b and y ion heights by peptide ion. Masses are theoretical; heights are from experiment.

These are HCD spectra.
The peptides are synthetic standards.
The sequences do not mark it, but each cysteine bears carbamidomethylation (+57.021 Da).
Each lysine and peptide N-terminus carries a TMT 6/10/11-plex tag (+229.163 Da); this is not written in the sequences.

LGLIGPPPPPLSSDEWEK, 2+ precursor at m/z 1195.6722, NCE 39
343.254,18 b1
376.276,25 y1
400.276,60 b2
505.318,10 y2
513.360,100 b3
626.444,36 b4
660.338,2 y9++
683.465,54 b5
691.398,11 y3
708.864,12 y10++
757.390,8 y11++
780.518,11 b6
805.917,5 y12++
820.440,13 y4
854.443,1 y13++
877.571,1 b7
935.467,3 y5
1022.499,3 y6
1109.531,5 y7
1222.615,1 y8
1319.668,7 y9
1416.721,14 y10
1513.774,13 y11
1610.826,7 y12
1707.879,2 y13
1764.901,2 y14

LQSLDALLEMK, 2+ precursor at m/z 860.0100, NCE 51
343.254,92 b1
376.276,27 y1
471.313,68 b2
507.316,17 y2
558.345,37 b3
636.359,7 y3
671.429,11 b4
749.443,5 y4
786.456,100 b5
857.493,21 b6
970.577,5 b7

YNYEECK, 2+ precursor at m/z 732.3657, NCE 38
376.276,66 y1
393.234,100 b1
507.276,96 b2
536.306,88 y2
665.349,86 y3
670.340,47 b3
794.392,50 y4
799.382,75 b4
928.425,60 b5
957.455,40 y5
1071.498,74 y6
1088.456,19 b6

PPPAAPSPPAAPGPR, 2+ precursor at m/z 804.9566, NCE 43
175.119,41 y1
272.172,17 y2
327.223,36 b1
329.193,5 y3
381.716,14 y8++
424.276,7 b2
426.246,100 y4
497.283,38 y5
509.277,10 y11++
592.366,53 b4
641.849,10 y14++
663.403,67 b5
665.373,14 y7
762.426,81 y8
847.488,26 b7
849.458,14 y9
946.510,79 y10
1017.548,24 y11
1088.585,26 y12
1185.637,57 y13
1282.690,90 y14

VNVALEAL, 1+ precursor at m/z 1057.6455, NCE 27
329.239,26 b1
443.282,24 b2
542.350,51 b3
613.387,74 b4
726.471,68 b5
729.414,2 y7
855.514,100 b6
926.551,66 b7

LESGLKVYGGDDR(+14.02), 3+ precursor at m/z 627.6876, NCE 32
189.135,28 y1
304.162,55 y2
343.254,5 b1
472.297,5 b2
476.210,1 y4
533.231,4 y5
543.850,12 b6++
576.814,3 y8++
593.384,14 b7++
661.867,4 y10++
674.916,10 b8++
696.295,5 y6
703.426,2 b9++
705.383,9 y11++
729.434,2 b5
731.937,1 b10++
769.904,9 y12++
789.451,100 b11++
795.363,2 y7
846.964,40 b12++

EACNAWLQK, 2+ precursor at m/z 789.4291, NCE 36
359.213,76 b1
376.276,87 y1
402.252,14 y4++
430.250,40 b2
504.334,84 y2
590.281,29 b3
617.418,82 y3
704.323,61 b4
775.361,100 b5
803.498,60 y4
874.535,31 y5
961.440,84 b6
988.578,23 y6
1074.524,50 b7
1148.608,24 y7
1202.583,40 b8
1219.646,40 y8